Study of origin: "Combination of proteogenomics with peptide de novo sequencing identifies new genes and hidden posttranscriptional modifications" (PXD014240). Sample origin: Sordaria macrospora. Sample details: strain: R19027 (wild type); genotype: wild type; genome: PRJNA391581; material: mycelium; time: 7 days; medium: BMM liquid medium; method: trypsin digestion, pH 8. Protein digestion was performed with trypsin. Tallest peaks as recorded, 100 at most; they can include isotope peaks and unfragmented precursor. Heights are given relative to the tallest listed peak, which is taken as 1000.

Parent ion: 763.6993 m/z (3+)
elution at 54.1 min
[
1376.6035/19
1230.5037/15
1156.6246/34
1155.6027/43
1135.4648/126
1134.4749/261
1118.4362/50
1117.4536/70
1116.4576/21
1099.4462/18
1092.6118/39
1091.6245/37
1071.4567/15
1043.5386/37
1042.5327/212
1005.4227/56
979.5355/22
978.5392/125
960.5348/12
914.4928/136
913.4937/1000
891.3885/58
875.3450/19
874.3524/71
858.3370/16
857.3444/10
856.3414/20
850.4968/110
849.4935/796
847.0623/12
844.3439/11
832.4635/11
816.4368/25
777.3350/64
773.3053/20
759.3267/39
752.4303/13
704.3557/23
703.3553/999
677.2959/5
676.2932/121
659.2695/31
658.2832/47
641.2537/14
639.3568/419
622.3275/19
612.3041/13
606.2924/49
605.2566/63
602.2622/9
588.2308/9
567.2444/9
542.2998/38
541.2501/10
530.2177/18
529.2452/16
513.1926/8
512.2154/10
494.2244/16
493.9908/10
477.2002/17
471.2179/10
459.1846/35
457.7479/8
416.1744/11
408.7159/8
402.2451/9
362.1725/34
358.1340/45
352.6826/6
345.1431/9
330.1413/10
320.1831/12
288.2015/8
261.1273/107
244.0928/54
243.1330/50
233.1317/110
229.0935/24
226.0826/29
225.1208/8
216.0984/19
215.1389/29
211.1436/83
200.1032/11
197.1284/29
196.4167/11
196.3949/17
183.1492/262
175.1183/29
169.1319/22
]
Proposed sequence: M(ox)LTDQATNNELEPLPGM(ox)NIR (prob. 99%)
Chemical formula: C94H157N27O35S2
Calculated monoisotopic mass: 2288.0777 Da
Share of listed intensity explained: 89%
Backbone bonds with an ion: 17 of 19
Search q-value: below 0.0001
Protein: DNA-directed RNA polymerase subunit (SMACR_05005, A0A8S9A4X7)
Position in protein: 706-725
Order not fixed by the main ion series: M1-L2, G16-M17
Peaks accounted for: 175.1183 y1; 183.1492 internal-PL-CO; 197.1284 b2-CH4SO; 200.1032 internal-QA; 211.1436 internal-PL; 215.1389 internal-LT; 216.0984 internal-TN; 225.1208 internal-EL-H2O; 229.0935 internal-NN; 233.1317 a2; 243.1330 internal-EL; 244.0928 internal-DQ; 261.1273 b2; 288.2015 y2; 330.1413 internal-TNN; 358.1340 internal-NNE; 362.1725 b3; 402.2451 y3; 408.7159 y7 2+; 416.1744 internal-TDQA; 459.1846 b4-H2O; 471.2179 internal-NNEL; 477.2002 b4; 529.2452 internal-PGM(ox)NI; 542.2998 y5-CH4SO; 588.2308 b5-NH3; 605.2566 b5; 606.2924 y5; 639.3568 y6-CH4SO; 658.2832 b6-H2O; 659.2695 b6-NH3; 676.2932 b6; 677.2959 b6 M+1; 703.3553 y6; 704.3557 y6 M+1; 759.3267 b7-H2O; 777.3350 b7; 816.4368 y7; 849.4935 y8-CH4SO; 850.4968 y8-CH4SO M+1; 874.3524 b8-NH3; 891.3885 b8; 913.4937 y8; 914.4928 y8 M+1; 978.5392 y9-CH4SO; 979.5355 y9-CH4SO M+1; 1005.4227 b9; 1042.5327 y9; 1043.5386 y9 M+1; 1116.4576 b10-H2O; 1117.4536 b10-NH3; 1134.4749 b10; 1155.6027 y10; 1230.5037 b11-NH3; 1376.6035 b12